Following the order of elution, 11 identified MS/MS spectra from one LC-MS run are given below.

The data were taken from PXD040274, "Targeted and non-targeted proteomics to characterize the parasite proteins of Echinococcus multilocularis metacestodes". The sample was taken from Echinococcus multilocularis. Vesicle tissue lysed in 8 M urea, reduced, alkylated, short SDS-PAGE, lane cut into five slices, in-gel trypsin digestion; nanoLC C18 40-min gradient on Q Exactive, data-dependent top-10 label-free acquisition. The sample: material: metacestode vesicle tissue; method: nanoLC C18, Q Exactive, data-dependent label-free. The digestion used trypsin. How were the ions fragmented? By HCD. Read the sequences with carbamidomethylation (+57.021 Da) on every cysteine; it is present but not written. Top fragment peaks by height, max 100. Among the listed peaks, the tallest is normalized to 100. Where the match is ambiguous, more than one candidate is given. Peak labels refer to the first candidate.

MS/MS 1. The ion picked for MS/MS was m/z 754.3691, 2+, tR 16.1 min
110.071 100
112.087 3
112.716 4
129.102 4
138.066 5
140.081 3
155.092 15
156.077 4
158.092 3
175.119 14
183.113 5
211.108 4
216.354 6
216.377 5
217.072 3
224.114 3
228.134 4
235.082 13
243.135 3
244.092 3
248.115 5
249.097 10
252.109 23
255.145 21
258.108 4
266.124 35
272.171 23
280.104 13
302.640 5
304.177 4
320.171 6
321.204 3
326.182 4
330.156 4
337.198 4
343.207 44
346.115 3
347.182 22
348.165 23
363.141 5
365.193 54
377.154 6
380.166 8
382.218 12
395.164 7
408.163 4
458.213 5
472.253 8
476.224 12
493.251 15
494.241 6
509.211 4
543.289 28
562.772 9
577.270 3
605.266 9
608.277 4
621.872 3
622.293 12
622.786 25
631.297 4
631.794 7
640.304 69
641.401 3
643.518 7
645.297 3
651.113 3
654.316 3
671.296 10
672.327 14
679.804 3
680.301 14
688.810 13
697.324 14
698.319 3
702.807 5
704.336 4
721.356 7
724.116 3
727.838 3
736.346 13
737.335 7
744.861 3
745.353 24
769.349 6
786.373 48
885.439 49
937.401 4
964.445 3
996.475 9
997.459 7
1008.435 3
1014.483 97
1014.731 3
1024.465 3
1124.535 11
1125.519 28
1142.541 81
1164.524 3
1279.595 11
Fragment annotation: 110.071 immonium H, 112.087 immonium R-NH3, 158.092 y1-NH3, 175.119 y1, 211.108 b2-NH3, 224.114 int NH-CO, 228.134 b2, 244.092 int NE, 252.109 int NH, 255.145 y2-NH3, 258.108 int QE, 266.124 int HQ, 272.171 y2, 326.182 y3-NH3, 337.198 a3, 343.207 y3, 347.182 b3-H2O, 348.165 b3-NH3, 365.193 b3, 377.154 int HQE-H2O, 380.166 int NHQ, 395.164 int HQE, 472.253 y4, 476.224 b4-NH3, 493.251 b4, 509.211 int NHQE, 543.289 y5, 562.772 y10-H2O++, 605.266 b5-NH3, 622.293 b5, 631.297 y11-H2O++, 631.794 y11-NH3++, 640.304 y11++, 654.316 y6-H2O, 672.327 y6, 688.810 y12-NH3++, 697.324 y12++, 704.336 b6-NH3, 721.356 b6, 744.861 precursor-H2O++, 745.353 precursor-NH3++, 769.349 y7-NH3, 786.373 y7, 885.439 y8, 964.445 b8, 996.475 y9-H2O, 997.459 y9-NH3, 1014.483 y9, 1124.535 y10-H2O, 1125.519 y10-NH3, 1142.541 y10, 1164.524 b10, 1279.595 y11
Peptide call: INHQEVNEAEAPR isolated at M+1, 99%
Formula: C62H99N21O23 | Calculated mass: 1505.7223 Da

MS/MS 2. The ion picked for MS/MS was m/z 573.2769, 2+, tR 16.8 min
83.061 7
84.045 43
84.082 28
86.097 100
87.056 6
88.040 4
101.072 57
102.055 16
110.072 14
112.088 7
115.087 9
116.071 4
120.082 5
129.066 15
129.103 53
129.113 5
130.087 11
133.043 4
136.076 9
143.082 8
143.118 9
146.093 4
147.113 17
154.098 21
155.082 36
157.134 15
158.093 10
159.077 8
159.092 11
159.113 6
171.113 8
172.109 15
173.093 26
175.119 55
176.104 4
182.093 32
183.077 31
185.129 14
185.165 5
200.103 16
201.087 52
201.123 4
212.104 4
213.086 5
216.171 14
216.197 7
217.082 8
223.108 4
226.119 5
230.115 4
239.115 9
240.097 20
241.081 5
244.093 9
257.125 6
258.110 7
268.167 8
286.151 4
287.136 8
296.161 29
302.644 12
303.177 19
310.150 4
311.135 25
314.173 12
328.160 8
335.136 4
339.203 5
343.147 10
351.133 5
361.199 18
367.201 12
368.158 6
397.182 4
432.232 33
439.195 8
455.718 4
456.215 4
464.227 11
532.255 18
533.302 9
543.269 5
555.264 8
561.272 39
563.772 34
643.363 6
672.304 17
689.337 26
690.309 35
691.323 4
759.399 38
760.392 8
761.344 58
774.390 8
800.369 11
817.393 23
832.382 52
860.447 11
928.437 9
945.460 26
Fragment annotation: 84.045 immonium E-H2O, 101.072 a1, 102.055 immonium E, 112.088 immonium R-NH3, 129.113 immonium R, 158.093 y1-NH3, 159.092 immonium W, 172.109 a2, 175.119 y1, 182.093 b2-H2O, 183.077 b2-NH3, 200.103 b2, 310.150 b3-H2O, 311.135 b3-NH3, 328.160 b3, 361.199 y2, 432.232 y3, 439.195 b4-NH3, 456.215 b4, 464.227 y7-H2O++, 543.269 y4-H2O, 561.272 y4, 563.772 precursor-H2O++, 672.304 y5-NH3, 689.337 y5, 800.369 y6-NH3, 817.393 y6, 928.437 y7-NH3, 945.460 y7
Peptide call: QAQQQEAWR isolated at M+1, 99%
Formula: C48H73N17O16 | Calculated mass: 1143.5421 Da

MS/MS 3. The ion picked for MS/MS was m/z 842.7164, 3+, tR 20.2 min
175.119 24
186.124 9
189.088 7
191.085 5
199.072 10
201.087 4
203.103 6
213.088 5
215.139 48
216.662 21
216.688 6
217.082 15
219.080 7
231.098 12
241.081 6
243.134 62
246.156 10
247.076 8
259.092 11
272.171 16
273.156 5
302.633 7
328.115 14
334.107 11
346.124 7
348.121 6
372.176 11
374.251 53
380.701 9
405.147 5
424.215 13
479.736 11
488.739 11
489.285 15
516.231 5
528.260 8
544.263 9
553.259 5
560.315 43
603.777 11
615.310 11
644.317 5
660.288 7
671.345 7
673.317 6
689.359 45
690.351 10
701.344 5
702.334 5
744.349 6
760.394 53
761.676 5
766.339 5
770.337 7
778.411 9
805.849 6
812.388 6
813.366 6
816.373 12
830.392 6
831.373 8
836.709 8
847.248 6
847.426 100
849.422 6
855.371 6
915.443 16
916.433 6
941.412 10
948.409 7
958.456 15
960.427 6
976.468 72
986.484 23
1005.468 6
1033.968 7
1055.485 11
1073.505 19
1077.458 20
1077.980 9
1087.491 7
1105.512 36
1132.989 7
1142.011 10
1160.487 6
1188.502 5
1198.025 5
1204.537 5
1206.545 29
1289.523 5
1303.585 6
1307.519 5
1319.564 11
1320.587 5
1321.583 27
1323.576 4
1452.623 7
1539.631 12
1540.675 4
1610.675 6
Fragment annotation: 175.119 y1, 186.124 int GK, 189.088 int ES-CO, 191.085 int SM-CO, 199.072 int ES-H2O, 201.087 int AE, 203.103 int TE-CO, 213.088 int TE-H2O, 215.139 a2, 217.082 int ES, 219.080 int SM, 231.098 int TE, 241.081 int EE-H2O, 243.134 b2, 246.156 y2, 247.076 int MD, 259.092 int EE, 273.156 int SGK, 328.115 int EES-H2O, 334.107 int SMD, 346.124 int EES, 348.121 int MDT, 372.176 b3, 374.251 y3, 380.701 y7++, 405.147 int ASMD, 424.215 y8++, 479.736 y9-H2O++, 488.739 y9++, 489.285 y4, 516.231 b5, 528.260 b11-H2O++, 544.263 y10-H2O++, 553.259 y10++, 560.315 y5, 603.777 y11++, 644.317 b6, 660.288 b13++, 671.345 y6-H2O, 689.359 y6, 701.344 b7, 760.394 y7, 761.676 y22+++, 766.339 b15-H2O++, 770.337 y14++, 805.849 y15++, 816.373 b8, 830.392 y8-NH3, 836.709 precursor-NH3+++, 847.426 y8, 855.371 y16++, 915.443 b9, 941.412 y18++, 958.456 y9-H2O, 976.468 y9, 986.484 b10, 1005.468 y19++, 1033.968 y20++, 1055.485 b11-H2O, 1073.505 b11, 1087.491 y10-H2O, 1105.512 y10, 1132.989 y22-H2O++, 1142.011 y22++, 1198.025 y23-NH3++, 1204.537 b12, 1206.545 y11, 1303.585 y12-H2O, 1319.564 b13, 1321.583 y12, 1452.623 y13, 1610.675 y15
Peptide call: IEESGKGDVASMDTEESAEADKAR isolated at M+1, 99%
Formula: C100H165N29O45S | Calculated mass: 2524.1235 Da

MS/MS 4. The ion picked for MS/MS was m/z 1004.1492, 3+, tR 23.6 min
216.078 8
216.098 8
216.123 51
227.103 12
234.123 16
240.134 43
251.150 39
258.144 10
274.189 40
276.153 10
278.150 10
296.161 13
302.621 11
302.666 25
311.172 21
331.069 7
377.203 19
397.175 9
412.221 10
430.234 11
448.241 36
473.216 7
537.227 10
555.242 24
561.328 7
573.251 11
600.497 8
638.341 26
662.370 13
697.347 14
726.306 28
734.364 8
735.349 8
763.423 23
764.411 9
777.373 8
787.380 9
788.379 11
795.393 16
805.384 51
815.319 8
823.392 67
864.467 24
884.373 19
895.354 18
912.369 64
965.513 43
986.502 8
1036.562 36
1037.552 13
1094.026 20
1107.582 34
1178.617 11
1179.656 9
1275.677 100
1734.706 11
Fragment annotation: 227.103 int PE, 240.134 int PAA, 251.150 b2, 258.144 y2-H2O, 276.153 y2, 278.150 int PPT-H2O, 296.161 int PPT, 311.172 int PAAA, 377.203 y3, 412.221 int PAAAT, 430.234 y4-H2O, 448.241 y4, 561.328 y5, 573.251 int PESTSA, 638.341 y13++, 662.370 y6, 763.423 y7, 795.393 a8, 805.384 b8-H2O, 823.392 b8, 864.467 y8, 965.513 y9, 1036.562 y10, 1094.026 y23++, 1107.582 y11, 1178.617 y12, 1275.677 y13
Peptide call: LHPESTSAPPTSNGGDGEPAAATTTTIATEK isolated at M+1, 90%
Formula: C125H201N35O51 | Calculated mass: 3008.4211 Da

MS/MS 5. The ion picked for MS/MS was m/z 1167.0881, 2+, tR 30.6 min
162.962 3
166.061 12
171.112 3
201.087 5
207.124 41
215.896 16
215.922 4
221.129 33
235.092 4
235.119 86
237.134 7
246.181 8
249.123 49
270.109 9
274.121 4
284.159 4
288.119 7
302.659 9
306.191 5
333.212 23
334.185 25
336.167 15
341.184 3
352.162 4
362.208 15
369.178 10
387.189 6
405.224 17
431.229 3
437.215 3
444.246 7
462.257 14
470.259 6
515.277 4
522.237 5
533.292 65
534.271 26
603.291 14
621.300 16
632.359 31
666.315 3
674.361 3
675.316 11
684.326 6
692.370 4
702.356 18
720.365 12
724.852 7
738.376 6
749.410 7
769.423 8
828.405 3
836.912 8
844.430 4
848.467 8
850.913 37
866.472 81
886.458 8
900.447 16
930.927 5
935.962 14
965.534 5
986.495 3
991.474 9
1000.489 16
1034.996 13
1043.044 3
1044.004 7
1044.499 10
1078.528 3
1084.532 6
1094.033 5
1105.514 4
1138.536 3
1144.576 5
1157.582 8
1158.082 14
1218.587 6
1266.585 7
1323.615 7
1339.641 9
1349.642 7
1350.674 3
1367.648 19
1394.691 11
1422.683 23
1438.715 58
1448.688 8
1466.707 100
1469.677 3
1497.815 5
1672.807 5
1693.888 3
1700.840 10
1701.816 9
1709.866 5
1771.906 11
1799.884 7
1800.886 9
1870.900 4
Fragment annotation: 171.112 int VA, 201.087 int AE, 207.124 int PH-CO, 221.129 a2, 235.119 int PH, 237.134 int HV, 246.181 y2, 249.123 b2, 270.109 int AES-H2O, 274.121 int IC, 288.119 int AES, 333.212 y3, 334.185 int VPH, 362.208 b3, 387.189 int VAES, 405.224 int PHVA, 437.215 int HVAE, 444.246 y4-H2O, 462.257 y4, 515.277 y5-H2O, 522.237 b4, 533.292 y5, 621.300 int PHVAES, 632.359 y6, 675.316 b11-H2O++, 684.326 b11++, 724.852 b12-H2O++, 749.410 y13++, 769.423 y7, 848.467 y8-H2O, 850.913 b14++, 866.472 y8, 900.447 b15++, 935.962 b16++, 965.534 y9, 991.474 b8, 1000.489 b17++, 1034.996 b18-H2O++, 1044.004 b18++, 1044.499 b18++ isotope, 1084.532 b19-H2O++, 1138.536 b9, 1157.582 precursor-H2O++, 1158.082 precursor-NH3++, 1266.585 b10, 1339.641 a11, 1349.642 b11-H2O, 1367.648 b11, 1438.715 a12, 1448.688 b12-H2O, 1466.707 b12, 1497.815 y13, 1700.840 b14, 1799.884 b15, 1800.886 b15 isotope, 1870.900 b16
Peptide call: TFICTPDRFQTVPHVAESVK isolated at M+1, 99%
Formula: C104H162N28O31S | Calculated mass: 2331.1682 Da

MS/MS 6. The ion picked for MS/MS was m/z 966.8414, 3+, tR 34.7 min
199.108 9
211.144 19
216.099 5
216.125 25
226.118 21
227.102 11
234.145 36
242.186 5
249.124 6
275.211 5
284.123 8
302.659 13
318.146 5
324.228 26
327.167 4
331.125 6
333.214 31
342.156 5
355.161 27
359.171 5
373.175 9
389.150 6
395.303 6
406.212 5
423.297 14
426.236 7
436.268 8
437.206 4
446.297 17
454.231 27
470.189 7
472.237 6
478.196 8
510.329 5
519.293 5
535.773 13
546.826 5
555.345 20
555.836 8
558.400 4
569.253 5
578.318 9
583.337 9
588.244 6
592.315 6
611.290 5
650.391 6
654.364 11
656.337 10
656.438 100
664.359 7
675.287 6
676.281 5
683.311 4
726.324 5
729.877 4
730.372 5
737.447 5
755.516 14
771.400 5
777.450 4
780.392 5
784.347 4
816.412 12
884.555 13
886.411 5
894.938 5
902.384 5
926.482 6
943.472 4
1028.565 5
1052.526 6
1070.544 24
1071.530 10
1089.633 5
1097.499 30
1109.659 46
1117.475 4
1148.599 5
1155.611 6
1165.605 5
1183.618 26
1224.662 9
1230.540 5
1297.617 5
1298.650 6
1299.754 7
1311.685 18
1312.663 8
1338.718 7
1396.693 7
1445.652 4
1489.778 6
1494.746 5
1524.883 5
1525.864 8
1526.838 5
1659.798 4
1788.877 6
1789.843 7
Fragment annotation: 211.144 int PI, 216.099 int TN, 226.118 int PQ, 234.145 y2, 242.186 b2, 249.124 int FT, 324.228 int PII, 331.125 int TND, 333.214 y3, 342.156 int GHF, 355.161 int PQE, 423.297 int VPII, 426.236 b9-H2O++, 436.268 b4, 446.297 y4, 454.231 int PQEV, 470.189 int DPQE, 478.196 int FTND, 510.329 int PIIVS, 535.773 b12++, 546.826 y10-NH3++, 583.337 b5, 592.315 b13++, 654.364 b6, 656.337 b14++, 656.438 y6, 729.877 b15++, 730.372 b15++ isotope, 755.516 y7, 771.400 b16-H2O++, 780.392 b16++, 884.555 y8, 886.411 b18-NH3++, 894.938 b18++, 926.482 b10, 943.472 b19++, 1052.526 b12-H2O, 1070.544 b12, 1109.659 y10, 1165.605 b13-H2O, 1183.618 b13, 1224.662 y11, 1311.685 b14, 1338.718 y12, 1788.877 b18
Peptide call: KLGHFATGGGSGIQFTNDPQEVPIIVSK isolated at M+1, 99%
Formula: C130H205N35O40 | Calculated mass: 2896.5083 Da

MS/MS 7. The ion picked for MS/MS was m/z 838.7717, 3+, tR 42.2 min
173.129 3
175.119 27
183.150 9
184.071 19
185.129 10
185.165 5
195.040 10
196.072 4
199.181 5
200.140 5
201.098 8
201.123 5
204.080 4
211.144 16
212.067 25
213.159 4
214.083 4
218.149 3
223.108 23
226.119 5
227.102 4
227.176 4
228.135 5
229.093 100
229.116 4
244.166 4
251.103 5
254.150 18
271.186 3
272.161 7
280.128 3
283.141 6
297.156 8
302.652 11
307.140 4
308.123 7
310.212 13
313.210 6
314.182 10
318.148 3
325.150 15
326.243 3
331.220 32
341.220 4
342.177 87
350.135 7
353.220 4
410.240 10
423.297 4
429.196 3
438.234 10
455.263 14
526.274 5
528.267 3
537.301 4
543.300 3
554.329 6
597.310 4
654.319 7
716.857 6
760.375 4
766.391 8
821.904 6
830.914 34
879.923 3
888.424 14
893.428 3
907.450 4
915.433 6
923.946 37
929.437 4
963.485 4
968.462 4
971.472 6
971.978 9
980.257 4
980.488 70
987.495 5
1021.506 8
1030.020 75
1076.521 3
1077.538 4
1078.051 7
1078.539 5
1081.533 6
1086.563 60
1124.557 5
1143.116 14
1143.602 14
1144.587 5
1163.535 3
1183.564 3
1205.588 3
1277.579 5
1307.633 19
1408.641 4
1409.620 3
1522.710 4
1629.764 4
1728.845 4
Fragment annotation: 175.119 y1, 185.129 int LA, 185.165 int LV-CO, 199.181 int LL-CO, 200.140 int NL-CO, 201.098 a2, 212.067 b2-NH3, 213.159 int LV, 227.176 int LL, 228.135 int NL, 229.093 b2, 313.210 y2-H2O, 314.182 a3, 325.150 b3-NH3, 326.243 int LLV, 331.220 y2, 341.220 int NLL, 342.177 b3, 429.196 int LADE, 438.234 b4-NH3, 455.263 b4, 526.274 y4-NH3, 537.301 b5-NH3, 543.300 y4, 554.329 b5, 597.310 y5-NH3, 716.857 y11++, 760.375 y6-NH3, 766.391 y12++, 821.904 y13-H2O++, 830.914 y13++, 888.424 y14++, 915.433 y15-NH3++, 923.946 y15++, 971.978 y16-NH3++, 980.488 y16++, 987.495 y8-NH3, 1021.506 y17-NH3++, 1030.020 y17++, 1078.051 y18-NH3++, 1086.563 y18++, 1124.557 y9-NH3
Peptide call: NNLLVLADEVYQHNIYAPDRR isolated at M+1, 99%
Formula: C111H173N33O34 | Calculated mass: 2512.2823 Da

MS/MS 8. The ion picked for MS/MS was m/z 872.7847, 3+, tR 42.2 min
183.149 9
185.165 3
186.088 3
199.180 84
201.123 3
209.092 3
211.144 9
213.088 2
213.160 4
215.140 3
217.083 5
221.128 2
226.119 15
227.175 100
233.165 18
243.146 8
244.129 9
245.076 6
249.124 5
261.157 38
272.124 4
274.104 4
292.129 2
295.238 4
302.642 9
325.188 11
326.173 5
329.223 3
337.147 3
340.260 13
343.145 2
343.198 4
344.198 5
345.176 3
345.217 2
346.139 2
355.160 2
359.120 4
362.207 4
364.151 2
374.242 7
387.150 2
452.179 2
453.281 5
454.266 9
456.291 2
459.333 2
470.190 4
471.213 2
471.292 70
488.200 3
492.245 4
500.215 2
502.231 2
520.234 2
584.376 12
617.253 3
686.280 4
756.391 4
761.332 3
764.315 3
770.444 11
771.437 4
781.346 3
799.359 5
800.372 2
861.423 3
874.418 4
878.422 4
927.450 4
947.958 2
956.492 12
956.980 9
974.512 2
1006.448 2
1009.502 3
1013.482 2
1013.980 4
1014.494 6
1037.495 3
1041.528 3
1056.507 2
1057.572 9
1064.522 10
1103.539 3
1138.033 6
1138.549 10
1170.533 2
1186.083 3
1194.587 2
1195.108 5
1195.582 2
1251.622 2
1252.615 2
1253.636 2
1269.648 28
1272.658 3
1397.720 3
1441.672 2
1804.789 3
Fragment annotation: 183.149 int LP-CO, 199.180 a2, 211.144 int LP, 213.088 int PD, 217.083 int TD, 221.128 int FT-CO, 227.175 b2, 243.146 y2-H2O, 244.129 y2-NH3, 245.076 int DE, 249.124 int FT, 261.157 y2, 272.124 int DGV, 274.104 int TDG, 325.188 int PLN, 340.260 b3, 344.198 int IFT-H2O, 346.139 int FTD-H2O, 359.120 int DEN, 362.207 int IFT, 364.151 int FTD, 374.242 y3, 387.150 int DGVD, 453.281 y4-H2O, 454.266 y4-NH3, 471.292 y4, 500.215 int PDTW, 584.376 y5, 686.280 int PDTWGE, 756.391 y13++, 770.444 y7, 878.422 y15++, 947.958 y17-NH3++, 956.492 y17++, 974.512 b9, 1013.980 y18++, 1057.572 y9, 1064.522 y19++, 1138.033 y20++, 1186.083 y21-NH3++, 1194.587 y21++, 1251.622 y11-H2O, 1252.615 y11-NH3, 1269.648 y11, 1397.720 y12
Peptide call: LLIFTDGVDENKPDTWGELPLNK isolated at M+2, 99%
Formula: C119H184N28O38 | Calculated mass: 2613.3326 Da

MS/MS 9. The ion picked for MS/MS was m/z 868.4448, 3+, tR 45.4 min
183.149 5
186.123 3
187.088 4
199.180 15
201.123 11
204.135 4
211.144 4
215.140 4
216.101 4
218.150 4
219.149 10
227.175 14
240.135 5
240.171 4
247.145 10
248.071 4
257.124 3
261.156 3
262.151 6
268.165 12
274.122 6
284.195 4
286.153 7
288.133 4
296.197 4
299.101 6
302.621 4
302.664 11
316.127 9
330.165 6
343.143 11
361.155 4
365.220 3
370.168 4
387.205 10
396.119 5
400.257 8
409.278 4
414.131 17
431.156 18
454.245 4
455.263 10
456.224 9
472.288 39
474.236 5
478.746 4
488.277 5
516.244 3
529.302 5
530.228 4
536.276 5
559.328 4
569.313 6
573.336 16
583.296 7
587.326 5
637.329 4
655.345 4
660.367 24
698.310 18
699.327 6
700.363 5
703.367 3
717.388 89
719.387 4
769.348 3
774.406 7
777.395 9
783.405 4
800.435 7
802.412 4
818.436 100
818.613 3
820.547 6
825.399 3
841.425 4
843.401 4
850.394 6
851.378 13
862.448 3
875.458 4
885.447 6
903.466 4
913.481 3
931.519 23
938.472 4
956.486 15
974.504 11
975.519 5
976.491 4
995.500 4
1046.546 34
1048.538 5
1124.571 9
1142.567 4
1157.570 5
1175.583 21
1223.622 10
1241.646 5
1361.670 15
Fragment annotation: 183.149 int PL-CO, 199.180 a2, 201.123 int SI, 211.144 int PL, 215.140 int IT, 227.175 b2, 240.135 int APA, 248.071 int CS, 262.151 y2, 268.165 int PAV, 274.122 int LC, 286.153 int VW, 288.133 int WE-CO, 316.127 int WE, 330.165 int DIT, 343.143 int LCS-H2O, 361.155 int LCS, 387.205 b3, 431.156 int WED, 454.245 int PAVW, 455.263 y4-NH3, 456.224 b4-H2O, 472.288 y4, 474.236 b4, 530.228 int VWED, 559.328 a5, 569.313 b5-H2O, 573.336 y5, 587.326 b5, 660.367 y6, 698.310 int PAVWED, 700.363 y7-NH3, 717.388 y7, 800.435 y8-H2O, 802.412 b8, 818.436 y8, 841.425 y16-H2O++, 885.447 b9-H2O, 903.466 b9, 931.519 y9, 956.486 b10-H2O, 974.504 b10, 1046.546 y10, 1124.571 b12-H2O, 1157.570 y11-H2O, 1175.583 y11, 1241.646 b13, 1361.670 y12
Peptide call: LLCSITGGTAPAVWEDITGSTPLSR isolated at M+1, 99%
Formula: C113H184N30O38S | Calculated mass: 2601.3109 Da

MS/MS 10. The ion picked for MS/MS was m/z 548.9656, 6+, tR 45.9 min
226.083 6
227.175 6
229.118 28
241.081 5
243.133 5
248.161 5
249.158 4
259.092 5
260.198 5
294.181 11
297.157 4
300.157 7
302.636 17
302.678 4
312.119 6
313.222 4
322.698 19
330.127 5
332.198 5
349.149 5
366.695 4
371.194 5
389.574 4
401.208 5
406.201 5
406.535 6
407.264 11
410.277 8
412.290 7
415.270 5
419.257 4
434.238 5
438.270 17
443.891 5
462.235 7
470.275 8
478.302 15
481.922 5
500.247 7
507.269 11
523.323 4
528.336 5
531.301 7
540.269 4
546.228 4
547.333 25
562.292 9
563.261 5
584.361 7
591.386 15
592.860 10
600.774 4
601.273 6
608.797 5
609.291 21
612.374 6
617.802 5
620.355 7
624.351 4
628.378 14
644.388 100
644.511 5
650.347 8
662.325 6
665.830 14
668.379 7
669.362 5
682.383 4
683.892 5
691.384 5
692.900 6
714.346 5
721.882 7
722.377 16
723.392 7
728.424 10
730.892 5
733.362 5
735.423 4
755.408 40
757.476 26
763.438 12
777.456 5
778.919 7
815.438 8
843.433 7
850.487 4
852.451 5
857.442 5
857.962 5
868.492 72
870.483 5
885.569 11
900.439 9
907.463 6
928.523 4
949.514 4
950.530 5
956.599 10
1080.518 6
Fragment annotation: 226.083 b2-NH3, 300.157 int AEV, 312.119 int EEA-H2O, 313.222 int AKL, 322.698 y5++, 330.127 int EEA, 366.695 b7-H2O++, 371.194 int AEVA, 410.277 int AKLP, 412.290 int VAKL, 419.257 y11+++, 470.275 int PPFK, 528.336 y9++, 540.269 b10-H2O++, 547.333 y4, 563.261 b5-NH3, 592.860 y10++, 608.797 b11-H2O++, 609.291 b11-NH3++, 617.802 b11++, 624.351 int PYHIL, 628.378 y11++, 644.388 y5, 662.325 b6-NH3, 665.830 b12-NH3++, 683.892 y12-H2O++, 692.900 y12++, 721.882 b13-H2O++, 722.377 b13-NH3++, 728.424 y13++, 730.892 b13++, 733.362 b7-NH3, 757.476 y6, 778.919 b14-NH3++, 843.433 b15-NH3++, 885.569 y7, 907.463 b16-H2O++, 956.599 y8, 1080.518 b10-NH3
Peptide call: QNVTHVASPYHILLEEAEAEVAKLPPFKR isolated at M+2, 85%
Formula: C150H236N40O43 | Calculated mass: 3285.7510 Da

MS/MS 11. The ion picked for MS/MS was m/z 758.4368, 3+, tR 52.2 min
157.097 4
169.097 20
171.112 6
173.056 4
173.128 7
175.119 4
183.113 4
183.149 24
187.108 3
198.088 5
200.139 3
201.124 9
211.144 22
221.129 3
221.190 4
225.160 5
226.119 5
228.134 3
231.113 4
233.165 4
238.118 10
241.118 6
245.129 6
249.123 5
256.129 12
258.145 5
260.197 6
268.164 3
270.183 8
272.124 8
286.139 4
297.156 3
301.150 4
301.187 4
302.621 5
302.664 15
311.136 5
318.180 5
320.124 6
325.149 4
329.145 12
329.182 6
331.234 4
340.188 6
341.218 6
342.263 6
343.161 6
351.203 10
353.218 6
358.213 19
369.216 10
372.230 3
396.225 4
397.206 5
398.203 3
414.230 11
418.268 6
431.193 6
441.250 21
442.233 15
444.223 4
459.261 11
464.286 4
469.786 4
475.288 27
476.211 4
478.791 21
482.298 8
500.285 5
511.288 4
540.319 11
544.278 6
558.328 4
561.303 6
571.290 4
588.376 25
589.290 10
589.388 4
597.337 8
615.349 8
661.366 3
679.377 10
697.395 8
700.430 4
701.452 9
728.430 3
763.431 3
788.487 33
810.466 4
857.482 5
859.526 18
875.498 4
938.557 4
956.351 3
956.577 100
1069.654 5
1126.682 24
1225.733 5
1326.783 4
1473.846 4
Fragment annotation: 157.097 int VG, 169.097 int PA, 171.112 int GL, 173.056 b2, 183.149 int PI-CO, 201.124 y4-NH3++, 211.144 int PI, 221.129 int FT-CO, 231.113 int FT-H2O, 238.118 int PAS-H2O, 245.129 int FP, 249.123 int FT, 256.129 int PAS, 258.145 int TVG, 260.197 y2, 268.164 int GLP, 270.183 int VGL, 272.124 b3, 301.150 a4, 311.136 b4-H2O, 318.180 int GLF, 329.145 b4, 329.182 int IGSA, 331.234 y3, 358.213 int LFP, 369.216 int LPAS, 418.268 y4, 442.233 b5, 459.261 int PIFT, 469.786 y10-H2O++, 475.288 y5, 478.791 y10++, 482.298 int PASII, 558.328 int PIFTV, 561.303 a6, 571.290 b6-H2O, 588.376 y6, 589.290 b6, 615.349 int PIFTVG, 701.452 y7, 728.430 y15-H2O++, 788.487 y8, 859.526 y9, 938.557 y10-H2O, 956.577 y10, 1069.654 y11, 1126.682 y12, 1225.733 y13, 1326.783 y14, 1473.846 y15
Peptide call: GDVGLFPIFTVGLPASIIGSAIK isolated at M+1, 99%
Formula: C108H174N24O29 | Calculated mass: 2271.2879 Da